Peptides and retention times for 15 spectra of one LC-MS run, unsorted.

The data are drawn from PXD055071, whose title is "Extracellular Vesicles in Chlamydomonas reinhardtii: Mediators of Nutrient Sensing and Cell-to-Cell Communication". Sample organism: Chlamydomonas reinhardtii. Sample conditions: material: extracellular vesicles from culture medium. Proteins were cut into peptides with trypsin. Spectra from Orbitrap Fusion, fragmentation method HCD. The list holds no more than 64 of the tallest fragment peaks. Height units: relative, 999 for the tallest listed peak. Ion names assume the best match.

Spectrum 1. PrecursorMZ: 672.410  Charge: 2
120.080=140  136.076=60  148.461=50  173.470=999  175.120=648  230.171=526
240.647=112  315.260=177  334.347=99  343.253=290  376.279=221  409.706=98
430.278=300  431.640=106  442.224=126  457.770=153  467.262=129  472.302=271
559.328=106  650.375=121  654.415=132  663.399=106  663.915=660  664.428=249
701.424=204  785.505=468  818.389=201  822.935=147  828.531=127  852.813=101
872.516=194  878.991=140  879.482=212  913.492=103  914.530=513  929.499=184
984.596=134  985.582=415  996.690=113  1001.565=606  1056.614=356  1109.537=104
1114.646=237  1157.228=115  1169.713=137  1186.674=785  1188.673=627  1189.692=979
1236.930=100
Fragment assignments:
ion	m/z
y1	175.120
y9	1001.565
tag ion	230.171
b6	914.530
b5	785.505
b7	985.582
b8	1056.614
y4	430.278
b1	343.253
b2	472.302
y8	872.516
a1	315.260
b9	1169.713
b4-H2O	654.415
b3	559.328
p-H2O++	663.399
Candidate: (+229.16)-IESLLEAALR - secure
tR = 36.8 min

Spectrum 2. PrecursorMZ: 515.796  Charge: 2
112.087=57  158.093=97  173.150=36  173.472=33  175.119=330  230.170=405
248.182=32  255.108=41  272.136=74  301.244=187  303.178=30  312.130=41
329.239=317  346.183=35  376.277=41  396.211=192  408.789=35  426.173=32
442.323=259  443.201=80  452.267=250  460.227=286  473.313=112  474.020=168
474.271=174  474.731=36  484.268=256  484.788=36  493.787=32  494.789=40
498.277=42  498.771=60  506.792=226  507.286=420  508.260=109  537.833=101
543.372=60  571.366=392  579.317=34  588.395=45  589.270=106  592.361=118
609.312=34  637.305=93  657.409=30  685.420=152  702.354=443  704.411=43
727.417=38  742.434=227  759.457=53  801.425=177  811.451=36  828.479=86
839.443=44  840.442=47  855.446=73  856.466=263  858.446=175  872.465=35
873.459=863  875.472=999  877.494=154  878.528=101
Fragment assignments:
ion	m/z
y6	702.354
p-NH3++	507.286
tag ion	230.170
b3	571.366
y1	175.119
b1	329.239
y4	460.227
b6	856.466
b2	442.323
b5	742.434
p-H2O++	506.792
a1	301.244
y5	589.270
y1-NH3	158.093
a6	828.479
y4-NH3	443.201
y2-NH3	272.136
a3	543.372
imm. R-NH3	112.087
b6-NH3 isotope	840.442
b6-NH3	839.443
y3	346.183
Candidate: (+229.16)-VLENGNR - secure
tR = 8.5 min

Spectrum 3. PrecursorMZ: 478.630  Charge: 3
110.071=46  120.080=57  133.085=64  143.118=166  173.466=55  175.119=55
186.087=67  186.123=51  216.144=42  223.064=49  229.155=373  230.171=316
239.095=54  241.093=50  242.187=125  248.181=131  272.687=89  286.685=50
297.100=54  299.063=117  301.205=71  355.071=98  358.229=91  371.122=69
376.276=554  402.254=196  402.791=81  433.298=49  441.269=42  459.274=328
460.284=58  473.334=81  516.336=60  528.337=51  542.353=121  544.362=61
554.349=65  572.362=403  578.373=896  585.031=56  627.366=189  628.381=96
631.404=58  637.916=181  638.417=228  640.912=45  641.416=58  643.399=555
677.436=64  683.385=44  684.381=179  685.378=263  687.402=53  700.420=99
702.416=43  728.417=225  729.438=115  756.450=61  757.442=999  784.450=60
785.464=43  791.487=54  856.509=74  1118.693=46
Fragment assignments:
ion	m/z
b5	757.442
y3	578.373
b4	643.399
y1	376.276
b3	572.362
b2	459.274
tag ion	230.171
b1	358.229
b6	856.509
int. AN	186.087
b3-H2O	554.349
y4	677.436
a3	544.362
y5	791.487
b2-H2O	441.269
Candidate: (+229.16)-QTIANVTTK(+229.16) - secure
tR = 15.7 min

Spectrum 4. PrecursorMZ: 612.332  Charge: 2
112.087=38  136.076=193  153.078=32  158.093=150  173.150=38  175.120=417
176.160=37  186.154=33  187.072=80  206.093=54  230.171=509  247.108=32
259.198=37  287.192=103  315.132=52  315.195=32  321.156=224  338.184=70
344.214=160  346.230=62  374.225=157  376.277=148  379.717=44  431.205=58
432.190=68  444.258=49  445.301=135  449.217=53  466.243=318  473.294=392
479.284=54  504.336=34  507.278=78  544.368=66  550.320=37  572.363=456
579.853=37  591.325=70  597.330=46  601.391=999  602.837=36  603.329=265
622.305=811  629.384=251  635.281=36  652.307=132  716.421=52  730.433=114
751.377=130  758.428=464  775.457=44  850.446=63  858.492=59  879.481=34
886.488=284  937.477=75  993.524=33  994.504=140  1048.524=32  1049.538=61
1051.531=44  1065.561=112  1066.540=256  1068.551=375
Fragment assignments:
ion	m/z
a5	601.391
tag ion	230.171
b6	758.428
b4	572.363
y1	175.120
b3	473.294
y3	466.243
b7	886.488
p-H2O++	603.329
b5	629.384
y2-NH3	321.156
imm. Y	136.076
b2	374.225
y1-NH3	158.093
a3	445.301
y5	652.307
y6	751.377
a6	730.433
b1	287.192
int. GE	187.072
y8	937.477
y2	338.184
a4	544.368
y7	850.446
a2	346.230
a7	858.492
y3-NH3	449.217
int. GEQ	315.132
imm. R-NH3	112.087
a1	259.198
y5-NH3	635.281
Candidate: (+229.16)-GSVVGEQYR - secure
tR = 10.1 min

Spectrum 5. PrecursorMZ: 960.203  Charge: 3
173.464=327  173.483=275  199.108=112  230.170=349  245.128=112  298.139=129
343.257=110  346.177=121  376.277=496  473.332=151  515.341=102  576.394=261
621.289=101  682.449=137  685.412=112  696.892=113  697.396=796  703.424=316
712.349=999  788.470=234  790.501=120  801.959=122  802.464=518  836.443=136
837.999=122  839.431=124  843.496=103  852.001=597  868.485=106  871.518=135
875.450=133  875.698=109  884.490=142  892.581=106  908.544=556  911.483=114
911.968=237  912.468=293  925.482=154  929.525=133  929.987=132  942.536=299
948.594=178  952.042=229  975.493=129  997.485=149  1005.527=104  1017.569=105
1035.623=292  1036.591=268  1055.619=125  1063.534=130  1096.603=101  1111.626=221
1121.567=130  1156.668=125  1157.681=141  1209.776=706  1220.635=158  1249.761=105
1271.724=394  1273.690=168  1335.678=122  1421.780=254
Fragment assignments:
ion	m/z
y1	376.277
b11	1271.724
tag ion	230.170
b5	703.424
b8	942.536
y15++	912.468
y8	1035.623
y3	576.394
y7	948.594
b10 isotope	1157.681
b7	871.518
b10	1156.668
b9	1055.619
y11-NH3++	696.892
b5-H2O	685.412
y10	1249.761
b3	515.341
Candidate: (+229.16)-TLASTPAALTDPTC(+57.02)TLSGTTLTVK(+229.16) - secure
tR = 31.2 min

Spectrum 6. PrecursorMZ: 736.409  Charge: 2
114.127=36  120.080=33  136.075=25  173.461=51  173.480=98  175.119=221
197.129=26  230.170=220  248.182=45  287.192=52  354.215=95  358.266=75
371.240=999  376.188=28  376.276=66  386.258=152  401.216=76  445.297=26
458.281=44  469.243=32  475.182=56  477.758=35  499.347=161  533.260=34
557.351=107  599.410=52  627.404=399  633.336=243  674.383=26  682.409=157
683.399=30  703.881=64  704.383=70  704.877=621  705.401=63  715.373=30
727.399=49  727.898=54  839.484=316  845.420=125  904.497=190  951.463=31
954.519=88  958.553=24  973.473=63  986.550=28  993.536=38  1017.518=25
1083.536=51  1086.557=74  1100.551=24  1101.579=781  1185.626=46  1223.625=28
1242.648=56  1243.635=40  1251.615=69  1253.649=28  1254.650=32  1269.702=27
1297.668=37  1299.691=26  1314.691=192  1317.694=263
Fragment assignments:
ion	m/z
y3	371.240
b8	1101.579
b4	627.404
b6	839.484
y5	633.336
y1	175.119
tag ion	230.170
b3	499.347
b2	386.258
y7	845.420
y3-NH3	354.215
a2	358.266
y9	1086.557
y8	973.473
int. PDFD	475.182
p-NH3++	727.898
a4	599.410
b1	287.192
p-H2O++	727.399
y10	1185.626
imm. F	120.080
y4-NH3	469.243
b7	986.550
int. PV	197.129
a7	958.553
Candidate: (+229.16)-GVIQPDFDPVR - secure
tR = 24.0 min

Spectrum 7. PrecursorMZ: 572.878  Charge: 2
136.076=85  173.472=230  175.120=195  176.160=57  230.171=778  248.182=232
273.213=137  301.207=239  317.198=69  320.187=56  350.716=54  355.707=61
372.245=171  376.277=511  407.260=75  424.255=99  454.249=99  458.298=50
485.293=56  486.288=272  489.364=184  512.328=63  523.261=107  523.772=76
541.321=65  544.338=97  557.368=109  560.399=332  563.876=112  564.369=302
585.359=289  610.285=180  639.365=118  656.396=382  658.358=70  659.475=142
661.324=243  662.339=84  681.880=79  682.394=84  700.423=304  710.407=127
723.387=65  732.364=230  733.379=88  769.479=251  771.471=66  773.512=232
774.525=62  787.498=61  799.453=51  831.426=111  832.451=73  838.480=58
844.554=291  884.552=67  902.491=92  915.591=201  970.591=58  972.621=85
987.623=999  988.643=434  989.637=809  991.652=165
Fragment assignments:
ion	m/z
tag ion	230.171
y1	376.277
b5	656.396
y3	560.399
p-NH3++	564.369
y6	844.554
b4	585.359
b3	486.288
b6	769.479
b1	301.207
y5	773.512
y2	489.364
b2	372.245
y4	659.475
a1	273.213
b5-NH3	639.365
p-H2O++	563.876
a3	458.298
Candidate: (+229.16)-AANVAIK(+229.16) - secure
tR = 14.8 min

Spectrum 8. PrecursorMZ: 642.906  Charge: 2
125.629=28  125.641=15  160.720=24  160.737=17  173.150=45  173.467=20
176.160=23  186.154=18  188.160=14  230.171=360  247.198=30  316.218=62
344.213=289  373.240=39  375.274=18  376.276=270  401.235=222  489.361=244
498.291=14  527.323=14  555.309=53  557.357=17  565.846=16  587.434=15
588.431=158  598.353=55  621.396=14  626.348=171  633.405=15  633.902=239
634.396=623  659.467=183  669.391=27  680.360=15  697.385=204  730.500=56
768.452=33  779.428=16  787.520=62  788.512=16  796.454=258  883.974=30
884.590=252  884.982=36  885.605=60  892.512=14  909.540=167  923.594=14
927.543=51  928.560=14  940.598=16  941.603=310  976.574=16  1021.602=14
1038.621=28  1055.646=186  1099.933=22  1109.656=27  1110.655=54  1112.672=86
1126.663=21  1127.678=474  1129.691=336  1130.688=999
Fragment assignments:
ion	m/z
p-NH3++	634.396
tag ion	230.171
y8	941.603
b1	344.213
y1	376.276
b7	796.454
y2	489.361
p-H2O++	633.902
b2	401.235
b6	697.385
y4	659.467
b5	626.348
b8	909.540
y3	588.431
a1	316.218
y6	787.520
y5	730.500
a5	598.353
b4	555.309
a2	373.240
a6	669.391
b7-NH3	779.428
b6-NH3	680.360
b3	498.291
b8-NH3	892.512
Candidate: (+229.16)-NGPGAAVLK(+229.16) - secure
tR = 16.5 min

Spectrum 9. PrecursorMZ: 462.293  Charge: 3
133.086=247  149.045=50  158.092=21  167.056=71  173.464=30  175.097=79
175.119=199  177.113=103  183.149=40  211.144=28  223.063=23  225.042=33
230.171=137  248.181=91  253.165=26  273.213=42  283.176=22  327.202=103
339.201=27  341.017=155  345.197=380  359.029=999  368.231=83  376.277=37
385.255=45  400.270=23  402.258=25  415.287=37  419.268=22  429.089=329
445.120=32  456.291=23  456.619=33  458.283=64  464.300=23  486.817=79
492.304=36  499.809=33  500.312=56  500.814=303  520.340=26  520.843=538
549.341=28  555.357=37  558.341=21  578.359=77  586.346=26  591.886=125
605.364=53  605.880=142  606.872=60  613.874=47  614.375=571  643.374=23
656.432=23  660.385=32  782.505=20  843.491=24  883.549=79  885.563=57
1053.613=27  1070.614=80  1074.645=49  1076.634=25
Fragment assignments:
ion	m/z
y7++	520.843
b1	345.197
b5++	500.814
y1	175.119
b7++	605.880
tag ion	230.171
y3-NH3	368.231
b2	458.283
y3	385.255
b5-NH3++	492.304
p-NH3+++	456.619
b6++	549.341
b3	586.346
y5++	400.270
p-H2O+++	456.291
y6++	464.300
int. LQGK(+229.16)	656.432
y1-NH3	158.092
a3	558.341
y5-NH3	782.505
Candidate: (+229.16)-DLQGK(+229.16)PIR - secure
tR = 13.3 min

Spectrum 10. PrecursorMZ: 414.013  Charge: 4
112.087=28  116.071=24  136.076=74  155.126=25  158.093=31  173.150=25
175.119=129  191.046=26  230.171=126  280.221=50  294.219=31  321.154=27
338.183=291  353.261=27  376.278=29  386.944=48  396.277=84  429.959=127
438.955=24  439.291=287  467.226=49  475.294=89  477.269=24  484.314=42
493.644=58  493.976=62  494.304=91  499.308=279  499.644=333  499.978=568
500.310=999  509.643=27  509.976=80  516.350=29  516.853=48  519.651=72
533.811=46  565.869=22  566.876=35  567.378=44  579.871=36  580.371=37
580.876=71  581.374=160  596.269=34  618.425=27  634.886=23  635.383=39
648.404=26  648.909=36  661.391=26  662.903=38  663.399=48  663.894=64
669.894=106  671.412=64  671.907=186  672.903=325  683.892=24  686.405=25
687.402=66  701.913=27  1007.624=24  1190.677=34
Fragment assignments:
ion	m/z
y2	338.183
b5+++	439.291
y1	175.119
tag ion	230.171
b4+++	396.277
imm. Y	136.076
b6+++ isotope	493.976
b6+++	493.644
y3	467.226
y6++	533.811
y4	596.269
y1-NH3	158.093
b1++	294.219
imm. R-NH3	112.087
b3+++	353.261
y2-NH3	321.154
y5++	477.269
Candidate: (+229.16)-K(+229.16)LK(+229.16)EEYR - secure
tR = 10.9 min

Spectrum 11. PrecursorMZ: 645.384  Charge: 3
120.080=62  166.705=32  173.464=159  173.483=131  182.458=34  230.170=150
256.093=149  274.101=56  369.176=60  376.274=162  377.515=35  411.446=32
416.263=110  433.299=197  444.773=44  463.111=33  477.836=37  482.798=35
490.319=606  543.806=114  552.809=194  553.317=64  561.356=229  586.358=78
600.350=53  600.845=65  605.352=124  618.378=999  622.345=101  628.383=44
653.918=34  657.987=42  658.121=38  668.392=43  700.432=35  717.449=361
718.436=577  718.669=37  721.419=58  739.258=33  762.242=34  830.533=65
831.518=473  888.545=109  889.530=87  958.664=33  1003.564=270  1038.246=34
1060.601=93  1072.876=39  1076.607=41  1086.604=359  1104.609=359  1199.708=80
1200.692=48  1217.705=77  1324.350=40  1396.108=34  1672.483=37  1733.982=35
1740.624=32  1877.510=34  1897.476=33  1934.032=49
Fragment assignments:
ion	m/z
y5	618.378
y3	490.319
b4	718.436
b5	831.518
y6	717.449
b8-H2O	1086.604
b8	1104.609
b7	1003.564
y4	561.356
y2	433.299
y1	376.274
tag ion	230.170
b3	605.352
y10-NH3++	543.806
b6	888.545
b9-H2O	1199.708
b9	1217.705
y7	830.533
imm. F	120.080
y13-NH3++	721.419
y11-NH3++	600.350
b4-H2O	700.432
Candidate: (+229.16)-VFELLGDTLVGAGGK(+229.16) - secure
tR = 37.3 min

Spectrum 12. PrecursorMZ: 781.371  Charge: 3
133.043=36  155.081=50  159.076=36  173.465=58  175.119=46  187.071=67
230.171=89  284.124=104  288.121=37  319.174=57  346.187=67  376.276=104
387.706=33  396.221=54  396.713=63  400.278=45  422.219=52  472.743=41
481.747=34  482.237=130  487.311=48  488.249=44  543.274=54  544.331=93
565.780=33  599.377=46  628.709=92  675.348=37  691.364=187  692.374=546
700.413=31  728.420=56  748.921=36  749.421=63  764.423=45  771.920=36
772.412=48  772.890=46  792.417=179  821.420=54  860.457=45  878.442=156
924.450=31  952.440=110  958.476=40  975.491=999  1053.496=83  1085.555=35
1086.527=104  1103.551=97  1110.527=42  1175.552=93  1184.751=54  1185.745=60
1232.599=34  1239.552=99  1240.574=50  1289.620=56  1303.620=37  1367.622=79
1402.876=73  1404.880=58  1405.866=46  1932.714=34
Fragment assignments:
ion	m/z
y9	975.491
y6	692.374
b5	691.364
b6	792.417
y8	878.442
y4	482.237
b7	952.440
int. PGE	284.124
y10-NH3	1086.527
b10	1239.552
y10	1103.551
b4	544.331
tag ion	230.171
b8	1053.496
b11	1367.622
int. GE	187.071
y3	319.174
y12	1289.620
b6-CH4SO	728.420
y7	821.420
y10-H2O++	543.274
int. PG	155.081
b3	487.311
y1	175.119
b2	400.278
a6	764.423
y9++	488.249
b9	1110.527
y9-NH3	958.476
y6-NH3	675.348
b11-CH4SO	1303.620
int. TGE	288.121
int. TG	159.076
imm. C(cam)	133.043
y10-H2O	1085.555
y11	1232.599
a7	924.450
Candidate: (+229.16)-GLSGM(+15.99)TC(+57.02)TGEQPGEPIYSGR - secure
tR = 16.3 min

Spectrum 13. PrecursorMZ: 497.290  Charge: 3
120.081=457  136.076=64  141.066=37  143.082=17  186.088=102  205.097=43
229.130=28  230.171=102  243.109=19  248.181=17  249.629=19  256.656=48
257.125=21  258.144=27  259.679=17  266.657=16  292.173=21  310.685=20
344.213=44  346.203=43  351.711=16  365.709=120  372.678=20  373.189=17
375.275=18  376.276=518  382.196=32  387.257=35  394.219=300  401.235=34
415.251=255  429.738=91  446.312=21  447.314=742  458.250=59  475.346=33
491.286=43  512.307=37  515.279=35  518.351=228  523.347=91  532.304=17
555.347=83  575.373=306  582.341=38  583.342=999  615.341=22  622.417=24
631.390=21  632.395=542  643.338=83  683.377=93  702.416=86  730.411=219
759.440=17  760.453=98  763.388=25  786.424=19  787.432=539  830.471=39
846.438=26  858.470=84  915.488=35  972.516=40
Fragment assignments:
ion	m/z
b4	583.342
y2	447.314
y5	632.395
b6	787.432
y1	376.276
imm. F	120.081
y4	575.373
b2	415.251
y3	518.351
b5	730.411
int. GAG	186.088
tag ion	230.171
y7	760.453
a5	702.416
b7	858.470
a4	555.347
b1	344.213
int. FG	205.097
p-H2O+++	491.286
b9	972.516
a7	830.471
b3	512.307
a2	387.257
b8	915.488
int. AGGA	257.125
int. GAGG	243.109
a6	759.440
int. AA	143.082
int. PAFG	373.189
y3++	259.679
Candidate: (+229.16)-NAPAFGAGGAAK(+229.16) - secure
tR = 15.5 min

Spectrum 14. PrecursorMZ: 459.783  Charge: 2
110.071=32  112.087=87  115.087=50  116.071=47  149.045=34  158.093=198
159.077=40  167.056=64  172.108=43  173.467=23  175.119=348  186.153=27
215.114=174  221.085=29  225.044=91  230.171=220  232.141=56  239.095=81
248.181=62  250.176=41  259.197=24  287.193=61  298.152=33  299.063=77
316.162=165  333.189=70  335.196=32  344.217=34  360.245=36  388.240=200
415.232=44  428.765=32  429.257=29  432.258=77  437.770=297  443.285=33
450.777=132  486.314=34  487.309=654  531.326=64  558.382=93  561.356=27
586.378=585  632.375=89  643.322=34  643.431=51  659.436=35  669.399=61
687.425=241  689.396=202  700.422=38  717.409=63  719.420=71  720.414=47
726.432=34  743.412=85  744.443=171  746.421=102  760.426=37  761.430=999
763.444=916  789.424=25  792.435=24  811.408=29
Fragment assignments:
ion	m/z
b3	487.309
b4	586.378
y1	175.119
b5	687.425
tag ion	230.171
b2	388.240
y1-NH3	158.093
y2-NH3	215.114
b6	744.443
y3-NH3	316.162
p-H2O++	450.777
a4	558.382
y6	632.375
imm. R-NH3	112.087
y4	432.258
y3	333.189
y5	531.326
b1	287.193
y2	232.141
y4-NH3	415.232
int. TG	159.077
a2	360.245
b6-H2O	726.432
a1	259.197
Candidate: (+229.16)-GTVVTGR - secure
tR = 6.8 min

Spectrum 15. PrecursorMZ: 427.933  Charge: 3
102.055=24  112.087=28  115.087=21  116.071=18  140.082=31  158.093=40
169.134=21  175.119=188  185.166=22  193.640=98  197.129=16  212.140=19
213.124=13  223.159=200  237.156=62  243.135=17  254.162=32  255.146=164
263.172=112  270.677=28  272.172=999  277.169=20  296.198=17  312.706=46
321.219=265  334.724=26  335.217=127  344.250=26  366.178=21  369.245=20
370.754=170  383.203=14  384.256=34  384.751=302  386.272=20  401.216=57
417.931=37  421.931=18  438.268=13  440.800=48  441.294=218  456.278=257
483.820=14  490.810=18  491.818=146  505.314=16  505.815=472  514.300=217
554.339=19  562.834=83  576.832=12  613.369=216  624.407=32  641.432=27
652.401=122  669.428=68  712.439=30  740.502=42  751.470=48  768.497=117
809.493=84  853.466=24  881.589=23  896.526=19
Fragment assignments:
ion	m/z
y2	272.172
b7++	505.815
b5++	384.751
b2-NH3	456.278
b6++	441.294
y4	514.300
y5	613.369
y1	175.119
y2-NH3	255.146
b4++	335.217
b4-NH3	652.401
b5	768.497
b1++	193.640
y7	809.493
b4	669.428
b2++	237.156
y3	401.216
b5-NH3	751.470
a5	740.502
y1-NH3	158.093
y2-H2O	254.162
y6	712.439
imm. R-NH3	112.087
a4	641.432
imm. E	102.055
int. PV-CO	169.134
b3-NH3++	277.169
b1	386.272
b8++	554.339
y8	896.526
p-H2O+++	421.931
int. IE	243.135
int. PVV	296.198
int. PV	197.129
y3-H2O	383.203
Candidate: (+229.16)-RSPVVIEPR - secure
tR = 11.7 min